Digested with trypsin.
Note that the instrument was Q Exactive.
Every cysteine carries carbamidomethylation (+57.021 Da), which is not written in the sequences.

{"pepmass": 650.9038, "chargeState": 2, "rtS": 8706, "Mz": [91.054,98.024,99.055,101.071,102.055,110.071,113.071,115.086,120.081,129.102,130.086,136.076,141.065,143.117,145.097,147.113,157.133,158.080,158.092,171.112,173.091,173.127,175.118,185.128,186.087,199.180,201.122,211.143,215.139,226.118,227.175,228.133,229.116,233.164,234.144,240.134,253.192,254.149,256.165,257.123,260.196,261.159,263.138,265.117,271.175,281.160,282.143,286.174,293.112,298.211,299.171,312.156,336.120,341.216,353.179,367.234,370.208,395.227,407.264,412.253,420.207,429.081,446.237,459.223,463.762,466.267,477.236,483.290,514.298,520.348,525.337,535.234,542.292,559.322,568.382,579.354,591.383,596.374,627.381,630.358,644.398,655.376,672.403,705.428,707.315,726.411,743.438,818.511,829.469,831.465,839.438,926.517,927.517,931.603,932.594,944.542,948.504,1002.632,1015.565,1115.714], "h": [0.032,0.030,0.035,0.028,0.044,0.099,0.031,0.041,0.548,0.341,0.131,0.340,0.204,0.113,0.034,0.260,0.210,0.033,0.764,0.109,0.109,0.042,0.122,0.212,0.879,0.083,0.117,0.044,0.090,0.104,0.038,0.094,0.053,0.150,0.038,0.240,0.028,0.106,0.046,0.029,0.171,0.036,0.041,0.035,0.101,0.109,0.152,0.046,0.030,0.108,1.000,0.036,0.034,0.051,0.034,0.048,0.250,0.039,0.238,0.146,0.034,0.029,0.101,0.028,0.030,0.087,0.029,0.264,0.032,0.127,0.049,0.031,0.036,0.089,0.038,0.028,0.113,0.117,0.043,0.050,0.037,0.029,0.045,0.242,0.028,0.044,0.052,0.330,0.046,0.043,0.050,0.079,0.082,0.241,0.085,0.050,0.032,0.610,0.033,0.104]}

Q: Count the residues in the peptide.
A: The peptide is 12 residues long.

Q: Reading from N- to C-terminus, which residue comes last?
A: Lysine [K].

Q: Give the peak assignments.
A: 147.11 y1, 260.20 y2, 407.26 y3, 520.35 y4, 591.38 y5, 705.43 y6, 818.51 y7, 931.60 y8, 1002.63 y9, 1115.71 y10, 186.09 b2, 299.17 b3, 370.21 b4, 483.29 b5, 596.37 b6, 129.10 y1-H2O, 130.09 y1-NH3, 281.16 b3-H2O, 282.14 b3-NH3, 353.18 b4-NH3, 466.27 b5-NH3, 579.35 b6-NH3, 158.09 a2, 271.18 a3, 568.38 a6, 157.13 int. AI-CO, 185.13 int. AI, 199.18 int. LL-CO, 227.18 int. LL, 228.13 int. LN, 233.16 int. LF-CO, 256.17 int. AIA, 261.16 int. LF, 298.21 int. IAL, 341.22 int. LLN, 412.25 int. ALLN, 446.24 int. NALF, 120.08 immonium F

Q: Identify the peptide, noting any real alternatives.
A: NAIALLNALFIK
How sure: 99%
Competing matches: -

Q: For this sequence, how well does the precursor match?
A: By calculation the m/z is 650.9030, which means an error of +1.2 ppm.

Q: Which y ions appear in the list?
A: y1, y2, y3, y4, y5, y6, y7, y8, y9 and y10.